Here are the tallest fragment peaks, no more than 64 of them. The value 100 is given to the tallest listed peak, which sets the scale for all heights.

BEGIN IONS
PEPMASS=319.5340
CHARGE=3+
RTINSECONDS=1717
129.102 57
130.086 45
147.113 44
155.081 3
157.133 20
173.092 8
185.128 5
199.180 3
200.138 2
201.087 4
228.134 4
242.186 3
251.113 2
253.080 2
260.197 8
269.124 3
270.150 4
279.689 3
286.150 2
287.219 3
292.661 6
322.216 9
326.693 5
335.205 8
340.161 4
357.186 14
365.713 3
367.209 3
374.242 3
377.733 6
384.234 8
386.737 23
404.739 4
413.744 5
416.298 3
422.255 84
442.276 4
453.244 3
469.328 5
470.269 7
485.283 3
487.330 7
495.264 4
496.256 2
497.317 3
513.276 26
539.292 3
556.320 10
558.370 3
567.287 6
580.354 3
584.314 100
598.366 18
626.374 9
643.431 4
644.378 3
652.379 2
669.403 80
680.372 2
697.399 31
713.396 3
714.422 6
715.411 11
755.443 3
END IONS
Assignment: LAERLNIK
How sure: 99%
Mods: none
Precursor mass error: -1.4 ppm
Precursor neutral mass: 955.580 Da
Fragment annotation:
  129.102 y1-H2O
  130.086 y1-NH3
  147.113 y1
  157.133 a2
  185.128 b2
  242.186 y2-H2O
  260.197 y2
  322.216 y5²⁺
  357.186 internal-AER
  374.242 y3
  377.733 y6-H2O²⁺
  384.234 internal-RLN
  386.737 y6²⁺
  413.744 y7-NH3²⁺
  422.255 y7²⁺
  442.276 a4
  453.244 b4-NH3
  470.269 b4
  497.317 internal-RLNI
  513.276 internal-ERLN
  669.403 a6
  680.372 b6-NH3
  697.399 b6
  755.443 y6-NH3

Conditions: The biological material was derived from Homo sapiens. The peptides come from proteins digested with trypsin. MS2 fragmentation method: HCD.